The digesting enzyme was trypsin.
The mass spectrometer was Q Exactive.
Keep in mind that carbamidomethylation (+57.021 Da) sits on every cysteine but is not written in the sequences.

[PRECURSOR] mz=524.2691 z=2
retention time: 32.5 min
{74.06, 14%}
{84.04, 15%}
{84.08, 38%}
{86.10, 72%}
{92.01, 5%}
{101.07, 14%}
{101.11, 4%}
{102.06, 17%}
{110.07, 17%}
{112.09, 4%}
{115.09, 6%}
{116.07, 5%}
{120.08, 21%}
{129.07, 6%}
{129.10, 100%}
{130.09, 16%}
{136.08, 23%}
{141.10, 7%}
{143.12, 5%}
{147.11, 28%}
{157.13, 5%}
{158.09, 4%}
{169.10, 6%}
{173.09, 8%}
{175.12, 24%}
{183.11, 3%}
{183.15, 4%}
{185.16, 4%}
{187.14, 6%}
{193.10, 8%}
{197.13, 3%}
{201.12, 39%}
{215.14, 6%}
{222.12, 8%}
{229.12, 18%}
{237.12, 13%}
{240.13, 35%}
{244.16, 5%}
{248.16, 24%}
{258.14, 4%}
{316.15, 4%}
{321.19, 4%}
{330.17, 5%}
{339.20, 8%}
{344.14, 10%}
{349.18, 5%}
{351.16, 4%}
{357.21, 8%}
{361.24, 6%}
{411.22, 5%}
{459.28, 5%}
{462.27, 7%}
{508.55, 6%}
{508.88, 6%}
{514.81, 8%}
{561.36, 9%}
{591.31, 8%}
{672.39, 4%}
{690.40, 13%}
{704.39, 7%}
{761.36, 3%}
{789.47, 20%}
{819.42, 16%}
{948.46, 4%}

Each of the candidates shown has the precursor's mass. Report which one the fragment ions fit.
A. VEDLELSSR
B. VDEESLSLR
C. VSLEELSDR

VEDLELSSR, choice A.

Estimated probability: 99%
Peaks accounted for: 84.04 -> imm(E-H2O), 86.10 -> imm(L/I), 102.06 -> imm(E), 112.09 -> imm(R-NH3), 158.09 -> y1-NH3, 175.12 -> y1, 201.12 -> a2, 229.12 -> b2, 316.15 -> a3, 330.17 -> int ELS, 344.14 -> b3, 349.18 -> y3, 462.27 -> y4, 591.31 -> y5, 704.39 -> y6, 819.42 -> y7, 948.46 -> y8